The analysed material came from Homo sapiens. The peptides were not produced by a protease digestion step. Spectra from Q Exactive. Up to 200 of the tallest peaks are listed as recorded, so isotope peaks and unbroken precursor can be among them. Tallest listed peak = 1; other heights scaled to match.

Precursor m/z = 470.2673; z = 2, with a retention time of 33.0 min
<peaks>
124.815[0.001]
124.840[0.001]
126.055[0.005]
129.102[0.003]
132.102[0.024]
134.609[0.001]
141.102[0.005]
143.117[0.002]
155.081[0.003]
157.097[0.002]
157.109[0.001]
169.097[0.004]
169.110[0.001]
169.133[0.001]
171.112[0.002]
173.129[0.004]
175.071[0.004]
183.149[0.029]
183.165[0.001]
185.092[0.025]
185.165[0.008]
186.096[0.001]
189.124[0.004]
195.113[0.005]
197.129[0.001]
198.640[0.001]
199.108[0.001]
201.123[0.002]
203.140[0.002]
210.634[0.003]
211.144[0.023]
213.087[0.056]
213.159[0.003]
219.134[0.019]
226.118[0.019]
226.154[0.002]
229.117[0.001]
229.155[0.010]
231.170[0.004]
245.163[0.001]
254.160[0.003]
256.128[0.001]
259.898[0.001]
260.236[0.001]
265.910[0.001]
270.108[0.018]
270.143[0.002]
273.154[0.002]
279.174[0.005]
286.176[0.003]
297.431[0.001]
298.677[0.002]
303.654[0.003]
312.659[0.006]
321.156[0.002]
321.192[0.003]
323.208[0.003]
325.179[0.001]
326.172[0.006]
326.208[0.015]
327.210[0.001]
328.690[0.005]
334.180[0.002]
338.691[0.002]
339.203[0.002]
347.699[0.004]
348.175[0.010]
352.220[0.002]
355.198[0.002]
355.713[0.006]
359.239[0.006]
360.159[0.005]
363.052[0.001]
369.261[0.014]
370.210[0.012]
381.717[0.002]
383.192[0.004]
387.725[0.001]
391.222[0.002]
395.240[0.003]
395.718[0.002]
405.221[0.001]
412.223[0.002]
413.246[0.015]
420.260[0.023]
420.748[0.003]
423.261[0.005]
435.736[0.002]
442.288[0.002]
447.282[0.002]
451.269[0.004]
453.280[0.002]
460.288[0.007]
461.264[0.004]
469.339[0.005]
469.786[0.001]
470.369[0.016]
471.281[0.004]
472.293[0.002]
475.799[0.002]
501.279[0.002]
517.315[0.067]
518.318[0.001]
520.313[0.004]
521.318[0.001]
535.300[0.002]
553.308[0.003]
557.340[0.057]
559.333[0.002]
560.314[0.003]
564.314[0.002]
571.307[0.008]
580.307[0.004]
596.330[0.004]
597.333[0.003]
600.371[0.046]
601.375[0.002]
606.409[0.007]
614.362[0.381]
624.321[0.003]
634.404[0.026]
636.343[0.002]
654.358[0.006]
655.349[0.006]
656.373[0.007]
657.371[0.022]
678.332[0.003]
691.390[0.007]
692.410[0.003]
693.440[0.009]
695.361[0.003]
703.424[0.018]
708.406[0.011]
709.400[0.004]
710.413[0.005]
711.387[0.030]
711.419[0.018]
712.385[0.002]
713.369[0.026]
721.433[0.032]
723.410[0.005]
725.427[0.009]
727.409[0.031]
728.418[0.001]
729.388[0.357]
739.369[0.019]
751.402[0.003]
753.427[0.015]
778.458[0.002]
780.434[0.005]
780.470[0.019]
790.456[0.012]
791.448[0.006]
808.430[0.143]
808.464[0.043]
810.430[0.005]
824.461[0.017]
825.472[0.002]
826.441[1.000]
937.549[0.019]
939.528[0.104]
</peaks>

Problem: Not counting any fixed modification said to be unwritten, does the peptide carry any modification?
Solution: None.

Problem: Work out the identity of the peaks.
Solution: 132.102 [y1+ +L], 203.140 [y2+ +A], 359.239 [y3+ +R], 460.288 [y4+ +T], 557.340 [y5+ +P], 279.174 [y5++], 614.362 [y6+ +G], 729.388 [y7+ +D], 826.441 [y8+ +P], 211.144 [b2+ +IP], 326.172 [b3+ +D], 383.192 [b4+ +G], 808.430 [b8+], 298.677 [y6-H2O++], 395.718 [b8-H2O++], 183.149 [a2+], 355.198 [a4+], 780.434 [a8+], 461.264 [parent-H2O++], 939.528 [parent+], 155.081 [internal GP], 171.112 [internal PT-CO], 185.092 [internal PD-CO], 199.108 [internal PT], 213.087 [internal PD], 256.128 [internal GPT], 270.108 [internal PDG], 186.096 [internal PD-CO 13C]

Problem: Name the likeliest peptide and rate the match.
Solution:
- IPDGPTRAL (confident, 99%)
Likely interfering peptide: IPQPSGKVL/2 at m/z 469.79, with 231.170 [y2+], 339.203 [b3+], 580.307 [b6+], 600.371 [y6+], 708.406 [b7+]